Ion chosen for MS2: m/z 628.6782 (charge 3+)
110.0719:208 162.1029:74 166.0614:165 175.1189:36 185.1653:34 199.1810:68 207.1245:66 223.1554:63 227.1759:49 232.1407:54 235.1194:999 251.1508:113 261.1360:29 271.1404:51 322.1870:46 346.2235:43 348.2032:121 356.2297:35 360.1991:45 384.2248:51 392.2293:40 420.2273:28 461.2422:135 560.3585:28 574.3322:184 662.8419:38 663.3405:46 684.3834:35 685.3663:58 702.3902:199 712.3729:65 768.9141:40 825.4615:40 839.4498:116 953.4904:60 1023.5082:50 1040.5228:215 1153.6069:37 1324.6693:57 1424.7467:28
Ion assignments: {"175.12": "y1", "232.14": "y2", "360.20": "y3", "461.24": "y4", "574.33": "y5", "702.39": "y6", "839.45": "y7", "420.23": "y7²⁺", "953.49": "y8", "1040.52": "y9", "1153.61": "y10", "1324.67": "y12", "662.84": "y12²⁺", "712.37": "y13²⁺", "768.91": "y14²⁺", "825.46": "y15²⁺", "235.12": "b2", "348.20": "b3", "560.36": "b5", "684.38": "y6-H2O", "685.37": "y6-NH3", "207.12": "a2", "199.18": "LI-CO internal", "223.16": "HL-CO internal", "227.18": "LI internal", "251.15": "HL internal", "271.14": "VGN internal", "384.22": "IVGN internal", "110.07": "imm(H)", "663.34": "y12²⁺ 13C"}
Rank 1: PHLIVGNISNHQLTQGR [99%]
Formula: C81H134N28O24 | Cleavages seen: 14 of 16 | Protein: Calpain-6 (CAPN6, Q9Y6Q1) | Location: 61-77 | Neutral mass: 1883.013 Da

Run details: The material is from Homo sapiens. Tandem mass spectra were obtained by HCD.